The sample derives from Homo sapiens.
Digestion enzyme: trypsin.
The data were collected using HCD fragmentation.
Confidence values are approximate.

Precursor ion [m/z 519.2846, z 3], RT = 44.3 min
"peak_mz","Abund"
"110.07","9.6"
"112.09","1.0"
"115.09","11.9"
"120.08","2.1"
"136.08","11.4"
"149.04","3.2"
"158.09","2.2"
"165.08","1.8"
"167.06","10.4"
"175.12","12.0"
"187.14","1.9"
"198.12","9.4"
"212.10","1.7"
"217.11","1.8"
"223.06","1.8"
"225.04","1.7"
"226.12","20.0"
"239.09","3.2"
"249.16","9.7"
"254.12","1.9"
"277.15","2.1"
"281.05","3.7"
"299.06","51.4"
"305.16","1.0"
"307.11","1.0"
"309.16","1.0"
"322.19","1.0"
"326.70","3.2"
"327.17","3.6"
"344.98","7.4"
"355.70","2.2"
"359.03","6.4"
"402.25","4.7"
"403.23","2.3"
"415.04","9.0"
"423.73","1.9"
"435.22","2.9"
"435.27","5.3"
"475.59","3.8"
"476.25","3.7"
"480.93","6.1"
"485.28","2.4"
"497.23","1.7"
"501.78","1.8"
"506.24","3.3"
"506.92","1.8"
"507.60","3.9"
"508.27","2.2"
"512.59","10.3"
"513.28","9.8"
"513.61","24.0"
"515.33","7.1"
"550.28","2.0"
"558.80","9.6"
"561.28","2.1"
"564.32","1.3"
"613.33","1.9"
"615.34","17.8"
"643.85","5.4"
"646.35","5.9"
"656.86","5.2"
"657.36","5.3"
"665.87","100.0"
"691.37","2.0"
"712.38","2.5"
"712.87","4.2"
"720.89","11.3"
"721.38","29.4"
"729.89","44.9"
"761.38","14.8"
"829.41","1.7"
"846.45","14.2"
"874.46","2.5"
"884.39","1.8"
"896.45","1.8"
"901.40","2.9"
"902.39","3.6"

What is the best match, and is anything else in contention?
1. PQTLNRPGQELFR [0.99]

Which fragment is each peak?
immonium R-17: 112.09
immonium F: 120.08
y1-17: 158.09
y1: 175.12
a2: 198.12
b2: 226.12
y2-17: 305.16
b3-18: 309.16
y2: 322.19
b3: 327.17
b6^2+: 355.70
y7^2+: 423.73
y3: 435.27
int. TLNR: 485.28
y8^2+: 501.78
prec-18^3+: 513.28
prec-17^3+: 513.61
y9-17^2+: 550.28
y9^2+: 558.80
b10^2+: 561.28
y10^2+: 615.34
y11-18^2+: 656.86
y11-17^2+: 657.36
y11^2+: 665.87
b12^2+: 691.37
y12-18^2+: 720.89
y12-17^2+: 721.38
y12^2+: 729.89
y7-17: 829.41
y7: 846.45

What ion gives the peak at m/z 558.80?
The peak at m/z 558.80 is the ion y9^2+, which here means the last 9 residues (NRPGQELFR), charge 2+.